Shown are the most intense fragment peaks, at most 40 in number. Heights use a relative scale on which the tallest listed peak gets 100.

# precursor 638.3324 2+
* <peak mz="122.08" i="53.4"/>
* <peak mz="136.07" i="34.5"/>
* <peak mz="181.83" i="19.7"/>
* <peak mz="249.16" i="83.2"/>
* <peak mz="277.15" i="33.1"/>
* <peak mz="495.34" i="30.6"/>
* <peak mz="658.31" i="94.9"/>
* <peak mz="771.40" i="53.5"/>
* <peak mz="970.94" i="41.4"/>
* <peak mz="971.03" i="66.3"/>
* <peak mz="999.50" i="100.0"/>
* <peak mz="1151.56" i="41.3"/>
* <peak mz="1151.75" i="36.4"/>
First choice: IYIDLPDAEAR - probable
Precursor error: -0.3 ppm; Bond coverage: 3 of 10; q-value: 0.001; Protein: Topoisomerase II (SS50377_14418, V6LLR9); Residues: 315-325; Organism: Spironucleus salmonicida; Measured neutral mass: 1274.650 Da; Order not shown by the fragments: I1-Y2, I3-D4, P6-R11
Identified fragments: [(136.07, "Imm-Y"), (249.16, "a2"), (277.15, "b2"), (658.31, "y6"), (771.40, "y7"), (999.50, "y9")]

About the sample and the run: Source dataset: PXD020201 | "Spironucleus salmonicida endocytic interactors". Taxon: Spironucleus salmonicida. Conditions of this sample: extract: native anti-HA co-immunoprecipitation eluate. Protease for the digest: trypsin. The instrument was Orbitrap Fusion Lumos.